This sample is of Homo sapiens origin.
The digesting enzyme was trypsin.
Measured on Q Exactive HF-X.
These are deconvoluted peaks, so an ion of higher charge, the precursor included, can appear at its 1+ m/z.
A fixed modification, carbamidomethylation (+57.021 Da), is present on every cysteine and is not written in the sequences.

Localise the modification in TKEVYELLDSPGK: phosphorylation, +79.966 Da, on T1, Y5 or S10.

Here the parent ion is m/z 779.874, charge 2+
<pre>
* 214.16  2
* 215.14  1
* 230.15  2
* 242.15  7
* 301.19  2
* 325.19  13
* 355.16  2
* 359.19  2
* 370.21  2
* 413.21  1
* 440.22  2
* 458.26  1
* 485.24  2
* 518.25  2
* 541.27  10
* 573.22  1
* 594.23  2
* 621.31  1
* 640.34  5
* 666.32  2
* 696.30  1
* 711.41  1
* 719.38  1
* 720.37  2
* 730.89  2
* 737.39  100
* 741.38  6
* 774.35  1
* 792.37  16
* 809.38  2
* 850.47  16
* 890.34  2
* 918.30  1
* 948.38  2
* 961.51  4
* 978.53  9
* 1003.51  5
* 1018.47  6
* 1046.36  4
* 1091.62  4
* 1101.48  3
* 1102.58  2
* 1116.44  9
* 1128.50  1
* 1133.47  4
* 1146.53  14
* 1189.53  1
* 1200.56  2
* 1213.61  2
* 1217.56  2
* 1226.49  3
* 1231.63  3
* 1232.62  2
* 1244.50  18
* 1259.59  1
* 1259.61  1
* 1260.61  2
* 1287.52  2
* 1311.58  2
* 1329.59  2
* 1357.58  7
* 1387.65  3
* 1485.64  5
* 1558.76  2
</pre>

Ion(s) y(6) at 696.30 and y(7) at 809.38: match for S10, no match for Y5. Agreement with y(9) at 1101.48, y(10) at 1200.56 and y(11) at 1329.59 is found for S10 but not for T1. The location is S10: TKEVYELLDS[Phospho]PGK.

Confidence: 0.99
Fragment ions:
ion	m/z
b(2)	230.15
y(3)	301.19
b(3)	359.19
y(4)-H3PO4	370.21
b(4)	458.26
y(5)-H3PO4	485.24
y(6)	696.30
y(7)-H3PO4	711.41
precursor-H3PO4 2+	730.89
y(7)-NH3	792.37
y(7)	809.38
y(9)-H3PO4	1003.51
y(9)	1101.48
y(10)-H3PO4	1102.58
y(10)	1200.56
y(11)-H3PO4	1231.63
y(11)-H2O	1311.58
y(11)	1329.59